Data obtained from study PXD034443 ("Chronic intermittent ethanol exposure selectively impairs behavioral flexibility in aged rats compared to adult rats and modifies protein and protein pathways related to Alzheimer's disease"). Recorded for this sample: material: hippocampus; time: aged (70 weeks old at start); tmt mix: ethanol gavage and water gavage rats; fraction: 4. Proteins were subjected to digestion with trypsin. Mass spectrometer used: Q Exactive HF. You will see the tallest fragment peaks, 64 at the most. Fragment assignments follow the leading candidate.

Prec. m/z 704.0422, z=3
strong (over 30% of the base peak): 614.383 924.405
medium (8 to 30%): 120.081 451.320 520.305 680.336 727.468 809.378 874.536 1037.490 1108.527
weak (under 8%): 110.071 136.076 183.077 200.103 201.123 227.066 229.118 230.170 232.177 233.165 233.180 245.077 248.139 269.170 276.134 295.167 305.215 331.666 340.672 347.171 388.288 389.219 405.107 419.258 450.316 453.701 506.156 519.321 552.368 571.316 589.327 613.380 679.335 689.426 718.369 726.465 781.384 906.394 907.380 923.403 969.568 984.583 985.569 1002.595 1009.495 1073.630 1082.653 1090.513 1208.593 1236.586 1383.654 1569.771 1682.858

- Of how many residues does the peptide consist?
  Residue count: 12.

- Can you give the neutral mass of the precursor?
  The neutral mass is 2109.105 Da, from (m/z − 1.00728) × 3.

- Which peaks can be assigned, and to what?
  {"451.320": "y1 +K(tmtpro)", "614.383": "y2 +Y", "727.468": "y3 +L", "874.536": "y4 +F", "1002.595": "y5 +Q", "1073.630": "y6 +A", "419.258": "b1 +(tmtpro)-N", "520.305": "b2 +T", "680.336": "b3 +C(cam)", "809.378": "b4 +E", "924.405": "b5 +D", "1037.490": "b6 +I", "1108.527": "b7 +A", "1236.586": "b8 +Q", "1383.654": "b9 +F", "985.569": "y5-NH3", "906.394": "b5-H2O", "907.380": "b5-NH3", "1090.513": "b7-H2O", "781.384": "a4", "1009.495": "a6", "1208.593": "a8", "200.103": "int. AQ", "201.123": "int. DI-CO", "227.066": "int. ED-H2O", "229.118": "int. DI", "245.077": "int. ED", "248.139": "int. QF-CO", "276.134": "int. QF", "347.171": "int. AQF", "389.219": "int. QFL", "405.107": "int. C(cam)ED", "506.156": "int. TC(cam)ED", "120.081": "imm(F)", "136.076": "imm(Y)", "305.215": "tag ion"}

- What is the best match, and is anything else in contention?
  1. (tmtpro)-NTC(cam)EDIAQFLYK(tmtpro): 99%

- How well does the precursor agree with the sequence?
  That is an error of -0.7 ppm, since the calculated m/z is 704.0427.

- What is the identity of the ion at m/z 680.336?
  m/z 680.336 is identified as b3, representing the first 3 residues (NTC), charge 1+.

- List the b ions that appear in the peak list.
  b1, b2, b3, b4, b5, b6, b7, b8 and b9.